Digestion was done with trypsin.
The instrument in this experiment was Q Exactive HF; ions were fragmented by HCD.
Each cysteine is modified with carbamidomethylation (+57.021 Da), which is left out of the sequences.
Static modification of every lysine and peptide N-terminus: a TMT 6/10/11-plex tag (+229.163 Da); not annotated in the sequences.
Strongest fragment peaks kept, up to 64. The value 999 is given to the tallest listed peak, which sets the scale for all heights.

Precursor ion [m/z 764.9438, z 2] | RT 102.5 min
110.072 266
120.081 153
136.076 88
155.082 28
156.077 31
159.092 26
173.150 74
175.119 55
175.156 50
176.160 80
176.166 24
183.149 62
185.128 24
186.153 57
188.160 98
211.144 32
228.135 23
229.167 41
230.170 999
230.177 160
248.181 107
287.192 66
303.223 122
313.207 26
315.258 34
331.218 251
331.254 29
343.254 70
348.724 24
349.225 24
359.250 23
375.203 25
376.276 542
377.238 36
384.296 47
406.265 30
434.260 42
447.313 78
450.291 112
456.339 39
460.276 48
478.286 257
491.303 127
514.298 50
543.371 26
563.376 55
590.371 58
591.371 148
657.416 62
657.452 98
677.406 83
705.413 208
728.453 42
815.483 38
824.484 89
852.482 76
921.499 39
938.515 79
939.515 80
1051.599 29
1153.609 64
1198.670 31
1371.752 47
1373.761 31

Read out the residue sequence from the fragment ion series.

The precursor's neutral mass is 1527.873 Da, given m/z 764.9438 and charge 2+.

Stepping through the y ions from the C-terminus, beginning from water plus a proton (19.018):
y1 376.276: +357.258 = K(+229.16)
y2 491.303: +115.027 = D
y3 590.371: +99.068 = V
y4 677.406: +87.035 = S
y6 938.515: +261.109 = a gap (could be F + N, in either order)
y7 1051.599: +113.084 = L/I
y8 1198.670: +147.071 = F
Subtract the last y ion from the whole peptide (MH+): 330.21 = T with the terminal +229.16

The b series goes from the N-terminus, and its starting value is a proton (1.007):
b1 331.218: +330.211 = T with the terminal +229.16
b2 478.286: +147.068 = F
b3 591.371: +113.085 = L/I
b4 705.413: +114.042 = N
b5 852.482: +147.069 = F
b6 939.515: +87.033 = S
b8 1153.609: +214.094 = a gap (could be D + V, in either order)
MH+ minus water minus the last b ion: 357.26 = K(+229.16)

It matches TFLNFSVDK, which is 1527.870 Da by calculation. The mass differences alone cannot distinguish L from I.

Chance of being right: 0.99
Fragment matches: 230.170 [cleaved tag], 376.276 [y1], 478.286 [b2], 331.218 [b1], 705.413 [b4], 120.081 [immonium F], 591.371 [b3], 491.303 [y2], 303.223 [a1], 450.291 [a2], 824.484 [a5], 677.406 [y4], 939.515 [b6], 938.515 [y6], 852.482 [b5], 1153.609 [b8], 590.371 [y3], 563.376 [a3], 460.276 [b2-H2O], 921.499 [b6-H2O], 1198.670 [y8], 1051.599 [y7], 375.203 [internal-FLN], 359.250 [y1-NH3], 228.135 [internal-LN]